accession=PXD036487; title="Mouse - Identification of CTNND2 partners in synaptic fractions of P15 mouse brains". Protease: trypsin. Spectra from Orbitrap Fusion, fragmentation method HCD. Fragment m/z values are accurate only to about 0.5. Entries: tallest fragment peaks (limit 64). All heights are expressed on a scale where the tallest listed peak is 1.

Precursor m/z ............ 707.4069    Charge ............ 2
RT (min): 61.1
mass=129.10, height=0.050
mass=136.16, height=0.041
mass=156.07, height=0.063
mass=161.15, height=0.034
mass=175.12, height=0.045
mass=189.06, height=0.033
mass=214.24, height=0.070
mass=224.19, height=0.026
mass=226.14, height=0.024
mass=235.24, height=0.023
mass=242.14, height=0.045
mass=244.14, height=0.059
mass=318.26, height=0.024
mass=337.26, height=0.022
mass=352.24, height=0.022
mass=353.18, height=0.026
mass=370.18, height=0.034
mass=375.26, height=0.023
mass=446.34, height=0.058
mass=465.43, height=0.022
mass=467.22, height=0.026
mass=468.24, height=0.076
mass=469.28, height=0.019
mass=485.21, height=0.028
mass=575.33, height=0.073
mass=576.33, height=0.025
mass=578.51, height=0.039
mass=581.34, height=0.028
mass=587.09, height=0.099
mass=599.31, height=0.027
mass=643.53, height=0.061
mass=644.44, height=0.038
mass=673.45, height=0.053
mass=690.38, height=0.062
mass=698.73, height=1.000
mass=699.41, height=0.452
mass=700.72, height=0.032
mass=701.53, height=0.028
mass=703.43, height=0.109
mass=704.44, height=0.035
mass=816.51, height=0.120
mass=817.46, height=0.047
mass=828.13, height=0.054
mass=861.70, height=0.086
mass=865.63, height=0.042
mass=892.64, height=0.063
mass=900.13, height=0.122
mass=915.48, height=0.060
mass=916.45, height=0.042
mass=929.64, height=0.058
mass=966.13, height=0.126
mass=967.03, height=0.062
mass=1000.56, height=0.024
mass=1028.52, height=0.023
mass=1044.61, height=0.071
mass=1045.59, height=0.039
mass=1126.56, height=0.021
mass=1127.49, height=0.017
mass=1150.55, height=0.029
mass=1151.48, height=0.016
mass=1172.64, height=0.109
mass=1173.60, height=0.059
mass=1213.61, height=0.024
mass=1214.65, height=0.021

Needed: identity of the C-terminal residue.
Arginine, symbol R.

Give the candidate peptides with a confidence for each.
QLQDILKEASLR (prob. 99%)

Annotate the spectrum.
175.12 -> y1, 375.26 -> y3, 446.34 -> y4, 575.33 -> y5, 703.43 -> y6, 816.51 -> y7, 929.64 -> y8, 465.43 -> y8++, 1044.61 -> y9, 1172.64 -> y10, 587.09 -> y10++, 643.53 -> y11++, 242.14 -> b2, 370.18 -> b3, 485.21 -> b4, 1126.56 -> b10, 224.19 -> b2-H2O, 353.18 -> b3-NH3, 467.22 -> b4-H2O, 468.24 -> b4-NH3, 581.34 -> b5-NH3, 214.24 -> a2, 698.73 -> parent-H2O++, 469.28 -> b4-NH3 iso1, 576.33 -> y5 iso1, 704.44 -> y6 iso1, 817.46 -> y7 iso1, 1045.59 -> y9 iso1, 1127.49 -> b10 iso1, 1173.60 -> y10 iso1

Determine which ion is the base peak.
What appears at m/z 698.73 is parent-H2O++, namely the whole peptide after loss of water.

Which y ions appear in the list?
y1, y3, y4, y5, y6, y7, y8, y9, y10 and y11.

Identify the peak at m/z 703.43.
That's y6 at m/z 703.43, in other words the last 6 residues (KEASLR), charge 1+.

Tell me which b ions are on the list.
b2, b3, b4 and b10.